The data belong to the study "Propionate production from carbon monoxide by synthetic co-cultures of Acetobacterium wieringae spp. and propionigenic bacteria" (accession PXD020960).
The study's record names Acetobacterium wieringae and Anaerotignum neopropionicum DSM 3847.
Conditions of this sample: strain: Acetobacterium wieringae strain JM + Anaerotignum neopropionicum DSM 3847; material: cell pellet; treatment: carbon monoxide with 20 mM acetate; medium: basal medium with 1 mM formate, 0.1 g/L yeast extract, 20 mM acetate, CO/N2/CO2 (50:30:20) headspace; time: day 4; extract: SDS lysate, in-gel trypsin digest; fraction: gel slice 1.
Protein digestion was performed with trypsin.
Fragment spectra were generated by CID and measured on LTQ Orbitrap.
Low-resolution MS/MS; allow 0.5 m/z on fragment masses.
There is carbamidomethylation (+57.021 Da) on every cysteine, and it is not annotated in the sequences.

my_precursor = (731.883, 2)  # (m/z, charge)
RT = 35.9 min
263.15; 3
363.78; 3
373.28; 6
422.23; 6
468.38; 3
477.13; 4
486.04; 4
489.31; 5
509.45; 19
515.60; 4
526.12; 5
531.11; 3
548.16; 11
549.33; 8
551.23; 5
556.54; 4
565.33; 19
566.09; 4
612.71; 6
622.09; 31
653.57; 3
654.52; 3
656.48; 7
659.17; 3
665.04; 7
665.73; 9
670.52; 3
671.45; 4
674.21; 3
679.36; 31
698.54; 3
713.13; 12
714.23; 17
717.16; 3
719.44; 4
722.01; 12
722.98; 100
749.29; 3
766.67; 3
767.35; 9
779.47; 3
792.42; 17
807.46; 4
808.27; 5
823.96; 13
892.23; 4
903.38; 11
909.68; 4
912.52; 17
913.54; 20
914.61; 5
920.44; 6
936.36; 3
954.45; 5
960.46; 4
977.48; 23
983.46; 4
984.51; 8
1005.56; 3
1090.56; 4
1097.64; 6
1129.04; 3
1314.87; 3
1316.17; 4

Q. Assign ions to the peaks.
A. 422.23 -> y3+ +FQK | 622.09 -> y5+ +LS | 679.36 -> y6+ +G | 792.42 -> y7+ +L | 920.44 -> y8+ +Q | 977.48 -> y9+ +G | 489.31 -> y9++ | 1090.56 -> y10+ +L | 954.45 -> b9+ | 903.38 -> y8-NH3+ | 960.46 -> y9-NH3+ | 526.12 -> b5-NH3+ | 767.35 -> b7-NH3+ | 936.36 -> b9-H2O+ | 722.98 -> precursor-H2O++

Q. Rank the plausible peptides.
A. QDELGQLGLSFQK 99%

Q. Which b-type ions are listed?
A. b9.

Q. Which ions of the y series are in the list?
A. y3, y5, y6, y7, y8, y9 and y10.

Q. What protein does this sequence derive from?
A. Methyl-accepting chemotaxis protein IV (tap_6, A0A1F2PM44, Acetobacterium wieringae), residues 362 to 374 (not unique: other genes encoding it, 2).

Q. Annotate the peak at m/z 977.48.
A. The identity of the m/z 977.48 peak is y9+: the last 9 residues (GQLGLSFQK), charge 1+.